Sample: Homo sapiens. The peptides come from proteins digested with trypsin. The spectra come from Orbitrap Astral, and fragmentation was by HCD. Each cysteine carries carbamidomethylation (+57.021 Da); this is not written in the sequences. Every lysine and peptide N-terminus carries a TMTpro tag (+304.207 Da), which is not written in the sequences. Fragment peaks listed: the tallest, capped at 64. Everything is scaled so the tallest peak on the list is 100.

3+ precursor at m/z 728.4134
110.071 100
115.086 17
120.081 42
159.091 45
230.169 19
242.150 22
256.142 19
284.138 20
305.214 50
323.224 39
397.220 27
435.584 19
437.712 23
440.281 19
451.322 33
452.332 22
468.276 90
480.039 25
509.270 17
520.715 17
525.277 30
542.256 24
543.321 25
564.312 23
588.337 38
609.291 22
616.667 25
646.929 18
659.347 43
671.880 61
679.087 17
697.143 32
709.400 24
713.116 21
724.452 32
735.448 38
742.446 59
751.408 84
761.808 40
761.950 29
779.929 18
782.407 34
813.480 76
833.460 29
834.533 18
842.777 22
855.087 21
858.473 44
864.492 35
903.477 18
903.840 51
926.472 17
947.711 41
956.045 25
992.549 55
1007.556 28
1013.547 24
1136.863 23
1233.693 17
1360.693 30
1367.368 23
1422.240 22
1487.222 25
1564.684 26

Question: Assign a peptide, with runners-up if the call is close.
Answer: YPWIQLAGHAGSFK (confidence 0.99)

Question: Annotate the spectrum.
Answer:
110.071	Imm-H
468.276	b1
751.408	b3
813.480	y5
742.446	y4
992.549	b5
305.214	whole tag
159.091	Imm-W
858.473	y13^2
120.081	Imm-F
864.492	b4
451.322	y1
525.277	internal PWIQ
1007.556	y7
397.220	internal PWI
709.400	internal PWIQLA
242.150	internal LAG
440.281	a1
1233.693	b8

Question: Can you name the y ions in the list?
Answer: y1, y4, y5, y7 and y13.

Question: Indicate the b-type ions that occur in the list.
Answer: b1, b3, b4, b5 and b8.

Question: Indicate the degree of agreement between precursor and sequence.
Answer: Compared with the calculated m/z (728.4134), the error amounts to 0.0 ppm.

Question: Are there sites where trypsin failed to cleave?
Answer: None.